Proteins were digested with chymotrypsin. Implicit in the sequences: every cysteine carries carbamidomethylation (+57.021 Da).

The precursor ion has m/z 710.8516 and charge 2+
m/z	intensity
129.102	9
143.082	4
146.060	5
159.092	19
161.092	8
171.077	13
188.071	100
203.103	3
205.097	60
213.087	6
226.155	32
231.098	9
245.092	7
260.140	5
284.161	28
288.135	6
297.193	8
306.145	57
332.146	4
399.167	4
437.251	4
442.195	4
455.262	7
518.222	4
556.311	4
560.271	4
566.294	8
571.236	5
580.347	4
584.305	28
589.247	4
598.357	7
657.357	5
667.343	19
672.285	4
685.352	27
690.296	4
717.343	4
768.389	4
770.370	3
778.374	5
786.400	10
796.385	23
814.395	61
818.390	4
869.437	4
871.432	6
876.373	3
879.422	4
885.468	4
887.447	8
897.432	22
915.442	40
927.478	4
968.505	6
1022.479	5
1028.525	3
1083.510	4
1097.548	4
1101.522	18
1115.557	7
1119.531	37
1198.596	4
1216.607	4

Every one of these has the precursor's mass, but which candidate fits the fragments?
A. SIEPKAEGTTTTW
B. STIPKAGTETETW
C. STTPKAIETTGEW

B - STIPKAGTETETW. The b and y ions that match come to 5 for A, 10 for B and 4 for C.

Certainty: 99%
Matched peaks: 205.097 y1, 306.145 y2, 1119.531 y10, 284.161 b3-H2O, 584.305 int. PKAGTE, 159.092 imm. W, 667.343 y12 2+, 1101.522 y10-H2O, 171.077 b2-H2O, 161.092 a2, 297.193 int. PKA, 455.262 int. PKAGT, 1115.557 b11, 598.357 b6, 968.505 b10-H2O, 288.135 y2-H2O, 1022.479 y9, 580.347 b6-H2O, 885.468 b9, 560.271 y10 2+, 1216.607 b12, 332.146 int. TET, 1198.596 b12-H2O, 1097.548 b11-H2O, 518.222 y4-H2O, 876.373 y8-H2O